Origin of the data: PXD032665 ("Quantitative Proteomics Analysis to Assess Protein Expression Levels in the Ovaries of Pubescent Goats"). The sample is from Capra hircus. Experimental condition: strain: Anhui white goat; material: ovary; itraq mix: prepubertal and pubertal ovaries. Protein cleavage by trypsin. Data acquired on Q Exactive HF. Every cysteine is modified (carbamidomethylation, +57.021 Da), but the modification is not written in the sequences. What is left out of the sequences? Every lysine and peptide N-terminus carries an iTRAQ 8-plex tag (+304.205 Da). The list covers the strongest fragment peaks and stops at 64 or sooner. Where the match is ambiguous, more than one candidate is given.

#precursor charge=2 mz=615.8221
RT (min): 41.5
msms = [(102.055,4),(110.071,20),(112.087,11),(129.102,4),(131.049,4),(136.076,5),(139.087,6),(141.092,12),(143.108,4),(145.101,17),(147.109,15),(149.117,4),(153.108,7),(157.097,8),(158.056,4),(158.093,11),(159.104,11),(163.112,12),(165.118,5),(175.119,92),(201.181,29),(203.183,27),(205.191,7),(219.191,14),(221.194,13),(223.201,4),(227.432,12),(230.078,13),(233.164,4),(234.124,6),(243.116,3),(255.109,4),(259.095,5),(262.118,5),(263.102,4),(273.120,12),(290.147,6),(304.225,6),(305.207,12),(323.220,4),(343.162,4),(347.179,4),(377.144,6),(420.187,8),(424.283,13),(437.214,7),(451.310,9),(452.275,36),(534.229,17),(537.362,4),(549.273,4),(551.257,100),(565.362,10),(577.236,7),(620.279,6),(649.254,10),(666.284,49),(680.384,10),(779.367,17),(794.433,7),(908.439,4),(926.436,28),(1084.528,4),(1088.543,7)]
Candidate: FLN(+0.98)NFDR [very strong]
Mods: deamidation on N3
Formula: C49[13C]7H83N14[15N]O16
Theoretical neutral mass: 1229.6347 Da
Matched intensity: 55%
Backbone bonds with an ion: 6 of 6
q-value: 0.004
Neutral mass: 1229.630 Da
Interpreted peaks:
- 175.119: y1 +R
- 290.147: y2 +D
- 437.214: y3 +F
- 551.257: y4 +N
- 666.284: y5 +N(+0.98)
- 779.367: y6 +L
- 452.275: b1 +F
- 565.362: b2 +L
- 680.384: b3 +N(+0.98)
- 794.433: b4 +N
- 158.093: y1-17
- 273.120: y2-17
- 420.187: y3-17
- 534.229: y4-17
- 649.254: y5-17
- 424.283: a1
- 230.078: internal-N(+0.98)N
- 234.124: internal-NF-28
- 262.118: internal-NF
- 263.102: internal-FD
- 343.162: internal-LN(+0.98)N
- 377.144: internal-N(+0.98)NF
- 112.087: immonium R-17